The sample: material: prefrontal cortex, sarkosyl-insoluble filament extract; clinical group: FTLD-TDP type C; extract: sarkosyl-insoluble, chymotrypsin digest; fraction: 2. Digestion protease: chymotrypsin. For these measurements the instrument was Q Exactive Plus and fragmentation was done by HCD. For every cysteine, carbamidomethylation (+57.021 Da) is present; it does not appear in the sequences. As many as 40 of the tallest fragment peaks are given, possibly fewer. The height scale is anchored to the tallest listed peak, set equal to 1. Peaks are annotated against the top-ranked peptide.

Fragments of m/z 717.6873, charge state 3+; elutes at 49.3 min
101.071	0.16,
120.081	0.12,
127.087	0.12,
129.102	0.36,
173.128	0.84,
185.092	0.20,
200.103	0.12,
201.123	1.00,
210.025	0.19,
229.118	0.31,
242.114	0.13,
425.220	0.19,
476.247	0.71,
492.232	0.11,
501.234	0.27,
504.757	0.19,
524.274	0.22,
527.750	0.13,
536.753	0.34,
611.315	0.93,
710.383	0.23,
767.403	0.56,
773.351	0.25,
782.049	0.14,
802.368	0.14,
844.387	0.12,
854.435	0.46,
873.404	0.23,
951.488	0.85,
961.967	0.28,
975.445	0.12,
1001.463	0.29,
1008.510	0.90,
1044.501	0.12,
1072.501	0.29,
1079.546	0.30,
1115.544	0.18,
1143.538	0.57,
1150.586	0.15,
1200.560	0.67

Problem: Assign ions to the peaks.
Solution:
m/z 611.315: y5
m/z 710.383: y6
m/z 767.403: y7
m/z 854.435: y8
m/z 951.488: y9
m/z 476.247: y9(2+)
m/z 1008.510: y10
m/z 504.757: y10(2+)
m/z 1079.546: y11
m/z 1150.586: y12
m/z 961.967: y20(2+)
m/z 229.118: b2
m/z 802.368: b8
m/z 873.404: b9
m/z 1001.463: b10
m/z 501.234: b10(2+)
m/z 1072.501: b11
m/z 536.753: b11(2+)
m/z 1143.538: b12
m/z 1200.560: b13
m/z 492.232: b10-H2O(2+)
m/z 527.750: b11-H2O(2+)
m/z 201.123: a2
m/z 1044.501: a11
m/z 1115.544: a12
m/z 185.092: internal-PS
m/z 200.103: internal-AQ
m/z 242.114: internal-GPS
m/z 101.071: Imm-Q

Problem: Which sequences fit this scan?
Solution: DLSGSRGEAQAAGPSGVSVSRY - 99%

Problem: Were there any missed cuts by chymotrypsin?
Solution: 1 skipped, after L2.

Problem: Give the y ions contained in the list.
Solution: y5, y6, y7, y8, y9, y10, y11, y12 and y20.

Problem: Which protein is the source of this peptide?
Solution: Kelch repeat and BTB domain-containing protein 11 (KBTBD11, O94819), residues 506 to 527.

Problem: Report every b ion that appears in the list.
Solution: b2, b8, b9, b10, b11, b12 and b13.